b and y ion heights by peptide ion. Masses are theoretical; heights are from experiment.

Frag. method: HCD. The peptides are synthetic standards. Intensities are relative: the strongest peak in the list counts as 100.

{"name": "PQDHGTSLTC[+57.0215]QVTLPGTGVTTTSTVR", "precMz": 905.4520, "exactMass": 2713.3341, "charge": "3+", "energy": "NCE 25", "mzs": [175.119, 588.815, 613.267, 645.357, 662.801, 713.325, 765.410, 769.867, 818.393, 836.390, 864.479, 921.500, 937.437, 1079.569, 1176.622, 1225.527, 1289.706, 1324.595, 1390.754, 1425.643, 1538.727], "intensities": [1, 50, 24, 8, 21, 28, 6, 18, 4, 4, 4, 9, 5, 5, 100, 2, 8, 4, 12, 2, 14], "ann": ["y1+", "y12++", "b11++", "y13++", "b12++", "b13++", "y7+", "b14++", "b15++", "b8+", "y8+", "y9+", "b9+", "y11+", "y12+", "b11+", "y13+", "b12+", "y14+", "b13+", "b14+"]}

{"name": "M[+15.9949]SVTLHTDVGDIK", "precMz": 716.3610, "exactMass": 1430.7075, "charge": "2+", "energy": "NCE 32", "mzs": [147.113, 235.075, 260.197, 334.143, 531.314, 549.793, 646.341, 747.388, 884.447, 901.408, 997.531, 1098.579, 1172.525], "intensities": [66, 41, 100, 33, 41, 18, 19, 28, 65, 27, 20, 45, 37], "ann": ["y1+", "b2+", "y2+", "b3+", "y5+", "y10++", "y6+", "y7+", "y8+", "b8+", "y9+", "y10+", "b11+"]}

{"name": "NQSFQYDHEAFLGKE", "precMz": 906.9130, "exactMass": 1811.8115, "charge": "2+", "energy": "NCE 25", "mzs": [148.060, 243.109, 276.155, 330.141, 333.177, 446.261, 477.209, 575.233, 593.329, 604.783, 605.268, 610.752, 664.366, 668.812, 684.286, 740.828, 742.346, 768.331, 769.339, 785.862, 793.409, 833.386, 849.892, 883.358, 930.468, 1020.417, 1045.495, 1149.460, 1208.558, 1220.497, 1336.617, 1367.565, 1480.649, 1483.685, 1537.671, 1570.717], "intensities": [1, 86, 31, 26, 100, 49, 6, 1, 29, 1, 12, 9, 18, 3, 9, 4, 12, 7, 6, 44, 12, 20, 16, 10, 24, 8, 22, 15, 30, 22, 21, 32, 40, 16, 14, 31], "ann": ["y1+", "b2+", "y2+", "b3+", "y3+", "y4+", "b4+", "b9++", "y5+", "y10++", "b5+", "b10++", "y6+", "y11++", "b11++", "b12++", "y12++", "b6+", "b13++", "y13++", "y7+", "b14++", "y14++", "b7+", "y8+", "b8+", "y9+", "b9+", "y10+", "b10+", "y11+", "b11+", "b12+", "y12+", "b13+", "y13+"]}

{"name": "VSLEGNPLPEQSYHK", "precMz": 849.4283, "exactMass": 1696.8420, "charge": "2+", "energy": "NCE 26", "mzs": [147.113, 187.108, 284.172, 300.192, 429.234, 444.714, 447.235, 486.256, 534.267, 549.783, 600.299, 606.804, 635.315, 662.326, 697.352, 699.836, 756.378, 776.376, 791.368, 799.894, 810.436, 888.421, 907.488, 1001.505, 1036.531, 1098.558, 1164.589, 1212.601, 1251.622, 1269.622, 1398.665, 1414.685, 1511.749, 1551.744], "intensities": [3, 5, 8, 3, 10, 1, 3, 3, 7, 8, 19, 4, 6, 7, 3, 8, 12, 2, 6, 9, 14, 90, 1, 8, 1, 100, 1, 10, 1, 23, 6, 1, 1, 1], "ann": ["y1+", "b2+", "y2+", "b3+", "b4+", "y7++", "y3+", "b5+", "y4+", "y9++", "b6+", "y10++", "y11++", "y5+", "b7+", "y12++", "y13++", "b14++", "y6+", "y14++", "b8+", "y7+", "b9+", "y8+", "b10+", "y9+", "b11+", "y10+", "b12+", "y11+", "y12+", "b13+", "y13+", "b14+"]}

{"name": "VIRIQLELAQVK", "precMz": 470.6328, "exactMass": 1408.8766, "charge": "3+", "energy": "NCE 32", "mzs": [147.113, 213.160, 241.676, 246.181, 279.684, 305.705, 362.247, 369.261, 374.240, 426.769, 445.277, 482.345, 558.361, 599.369, 610.404, 655.911, 687.404, 723.488, 800.488, 852.530, 928.546, 965.614, 1036.651, 1041.630, 1164.710], "intensities": [22, 9, 2, 36, 4, 23, 4, 20, 13, 2, 63, 19, 87, 66, 100, 71, 51, 37, 20, 32, 2, 2, 1, 2, 6], "ann": ["y1+", "b2+", "b4++", "y2+", "y5++", "b5++", "b6++", "b3+", "y3+", "b7++", "y4+", "b4+", "y5+", "y10++", "b5+", "y11++", "y6+", "b6+", "y7+", "b7+", "y8+", "b8+", "b9+", "y9+", "b10+"]}

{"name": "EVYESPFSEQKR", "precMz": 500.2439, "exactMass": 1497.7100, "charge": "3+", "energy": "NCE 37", "mzs": [175.119, 229.118, 303.214, 324.177, 397.711, 431.272, 446.238, 489.754, 554.275, 560.315, 635.807, 647.347, 794.416, 891.468, 978.500, 1107.543], "intensities": [22, 8, 6, 5, 13, 19, 87, 39, 4, 20, 3, 100, 76, 58, 32, 7], "ann": ["y1+", "b2+", "y2+", "y5++", "y6++", "y3+", "y7++", "y8++", "y9++", "y4+", "y10++", "y5+", "y6+", "y7+", "y8+", "y9+"]}

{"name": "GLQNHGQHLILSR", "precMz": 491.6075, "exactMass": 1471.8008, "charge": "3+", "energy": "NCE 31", "mzs": [171.113, 175.119, 299.171, 369.735, 375.235, 436.710, 462.275, 488.319, 493.252, 530.804, 587.826, 601.403, 651.855, 735.353, 738.462, 872.412, 923.542], "intensities": [33, 47, 20, 19, 49, 40, 22, 100, 15, 60, 44, 57, 31, 13, 14, 15, 20], "ann": ["b2+", "y1+", "b3+", "y6++", "y3+", "b8++", "y8++", "y4+", "b9++", "y9++", "y10++", "y5+", "y11++", "b7+", "y6+", "b8+", "y8+"]}

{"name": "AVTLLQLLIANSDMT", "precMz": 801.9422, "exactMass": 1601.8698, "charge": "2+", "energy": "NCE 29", "mzs": [171.113, 272.160, 385.245, 498.329, 626.387, 739.471, 852.555], "intensities": [51, 100, 61, 52, 42, 54, 25], "ann": ["b2+", "b3+", "b4+", "b5+", "b6+", "b7+", "b8+"]}

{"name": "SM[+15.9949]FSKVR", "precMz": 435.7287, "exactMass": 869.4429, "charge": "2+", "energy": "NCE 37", "mzs": [175.119, 235.075, 274.187, 318.695, 402.282, 489.314, 636.383], "intensities": [100, 10, 9, 6, 12, 52, 70], "ann": ["y1+", "b2+", "y2+", "y5++", "y3+", "y4+", "y5+"]}

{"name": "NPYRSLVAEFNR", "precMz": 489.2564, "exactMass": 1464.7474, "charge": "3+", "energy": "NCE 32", "mzs": [175.119, 212.103, 218.619, 283.140, 289.162, 309.653, 318.659, 366.195, 368.193, 415.730, 436.230, 451.248, 531.267, 546.301, 565.273, 618.299, 627.833, 636.310, 676.359, 731.383, 735.378, 830.452, 848.462, 901.489, 935.495, 1030.532], "intensities": [9, 2, 1, 1, 6, 3, 2, 3, 1, 2, 41, 4, 1, 6, 42, 10, 29, 100, 28, 17, 20, 5, 1, 2, 2, 1], "ann": ["y1+", "b2+", "y3++", "y4++", "y2+", "b5++", "y5++", "b6++", "y6++", "b7++", "y3+", "b8++", "b4+", "y9++", "y4+", "b5+", "y10++", "y5+", "y11++", "b6+", "y6+", "b7+", "y7+", "b8+", "y8+", "b9+"]}